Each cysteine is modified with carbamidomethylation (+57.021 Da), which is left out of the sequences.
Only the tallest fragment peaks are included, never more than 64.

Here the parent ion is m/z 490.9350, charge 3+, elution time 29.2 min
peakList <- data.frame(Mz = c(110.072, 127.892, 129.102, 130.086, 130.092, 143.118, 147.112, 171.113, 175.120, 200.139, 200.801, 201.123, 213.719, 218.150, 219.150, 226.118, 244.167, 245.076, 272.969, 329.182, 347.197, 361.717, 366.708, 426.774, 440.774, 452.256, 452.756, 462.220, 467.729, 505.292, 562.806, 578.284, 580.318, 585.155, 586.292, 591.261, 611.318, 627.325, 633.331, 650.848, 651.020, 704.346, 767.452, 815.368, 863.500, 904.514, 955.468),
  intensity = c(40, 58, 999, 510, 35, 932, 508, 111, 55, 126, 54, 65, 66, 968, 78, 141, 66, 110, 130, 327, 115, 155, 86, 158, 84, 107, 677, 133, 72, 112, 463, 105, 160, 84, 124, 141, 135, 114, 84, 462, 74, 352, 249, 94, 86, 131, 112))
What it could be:
1. GLKRSPQLEDEAK (prob. 0.99)
Chemical formula: C62H107N19O22
Calculated mass: 1469.7838 Da
Precursor mass error: -0.4 ppm
Explained intensity: 71%
Bond coverage: 7 of 12
From protein: Proenkephalin-A (PENK, P01210)
Position in protein: 192-204
Order taken from the database: G1-L2, K3-Q7
Peak assignments: 147.112 (y1), 218.150 (y2), 462.220 (y4), 591.261 (y5), 704.346 (y6), 650.848 (y11++), 171.113 (b2), 767.452 (b7), 440.774 (b8++), 505.292 (b9++), 562.806 (b10++), 627.325 (b11++), 129.102 (y1-H2O), 130.086 (y1-NH3), 200.139 (y2-H2O), 201.123 (y2-NH3), 329.182 (y3-H2O), 578.284 (y10-NH3++), 219.150 (b4-H2O++), 143.118 (a2), 226.118 (internal-PQ), 245.076 (internal-ED)

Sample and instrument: The sample was prepared from Homo sapiens. The protease here was trypsin. The experiment used HCD for fragmentation.